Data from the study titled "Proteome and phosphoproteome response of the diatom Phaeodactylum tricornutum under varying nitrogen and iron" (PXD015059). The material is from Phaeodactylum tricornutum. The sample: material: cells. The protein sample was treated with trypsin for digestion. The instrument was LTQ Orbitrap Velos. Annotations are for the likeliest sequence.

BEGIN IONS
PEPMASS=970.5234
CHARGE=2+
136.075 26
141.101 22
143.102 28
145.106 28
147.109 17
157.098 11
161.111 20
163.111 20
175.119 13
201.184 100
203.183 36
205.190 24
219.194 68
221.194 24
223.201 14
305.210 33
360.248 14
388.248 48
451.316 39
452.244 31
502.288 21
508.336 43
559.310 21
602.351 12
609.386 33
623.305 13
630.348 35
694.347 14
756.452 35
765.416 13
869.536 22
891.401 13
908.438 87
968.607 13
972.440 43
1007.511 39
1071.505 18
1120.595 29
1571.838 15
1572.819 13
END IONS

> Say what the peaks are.
| m/z | ion |
|---|---|
| 136.075 | imm. Y |
| 305.210 | cleaved tag |
| 451.316 | y1 |
| 452.244 | b1 |
| 502.288 | b2-CH4SO |
| 508.336 | y2 |
| 559.310 | b3-CH4SO |
| 609.386 | y3 |
| 623.305 | b3 |
| 630.348 | b4-CH4SO |
| 694.347 | b4 |
| 756.452 | y4 |
| 869.536 | y5 |
| 908.438 | b6-CH4SO |
| 968.607 | y6 |
| 972.440 | b6 |
| 1007.511 | b7-CH4SO |
| 1071.505 | b7 |
| 1120.595 | b8-CH4SO |

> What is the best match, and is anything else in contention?
1. [iTRAQ8plex]-M[Oxidation]NGAYDVLFTGK[iTRAQ8plex] (prob. 99%)

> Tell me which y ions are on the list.
y1, y2, y3, y4, y5 and y6.